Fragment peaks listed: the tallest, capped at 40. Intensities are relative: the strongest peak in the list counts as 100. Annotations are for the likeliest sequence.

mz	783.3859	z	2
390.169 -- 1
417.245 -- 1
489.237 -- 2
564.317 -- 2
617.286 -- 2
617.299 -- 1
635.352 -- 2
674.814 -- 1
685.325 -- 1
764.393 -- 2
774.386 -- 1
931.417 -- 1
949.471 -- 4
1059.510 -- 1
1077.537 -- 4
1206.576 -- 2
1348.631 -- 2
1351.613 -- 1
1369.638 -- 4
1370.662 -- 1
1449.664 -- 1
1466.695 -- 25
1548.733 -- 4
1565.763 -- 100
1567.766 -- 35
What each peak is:
417.245 → y4
564.317 → y5
635.352 → y6
764.393 → y7
949.471 → y9
1077.537 → y10
1206.576 → y11
1369.638 → y12
685.325 → y12++
1466.695 → y13
489.237 → b4
617.299 → b5
931.417 → b8
1348.631 → b12
1059.510 → y10-H2O
1351.613 → y12-H2O
1449.664 → y13-NH3
774.386 → precursor-H2O++
1565.763 → precursor
390.169 → internal PYE
Peptide call: VPYEQGQEAFQAAK
Confidence: 99%
Lower-ranked matches: none close
Modified residues: none
Molecular formula: C70H104N18O23
Mass error: +3.2 ppm
Bond coverage: 10 of 13
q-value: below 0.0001
Precursor neutral mass: 1564.757 Da

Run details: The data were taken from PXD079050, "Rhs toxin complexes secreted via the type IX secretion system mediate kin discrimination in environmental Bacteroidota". The analysed material came from Chryseobacterium nematophagum. The sample: material: culture supernatant (secreted proteins); genotype: wild type; time: overnight culture; extract: TCA precipitation. The protease used was trypsin. The spectra were recorded on timsTOF HT.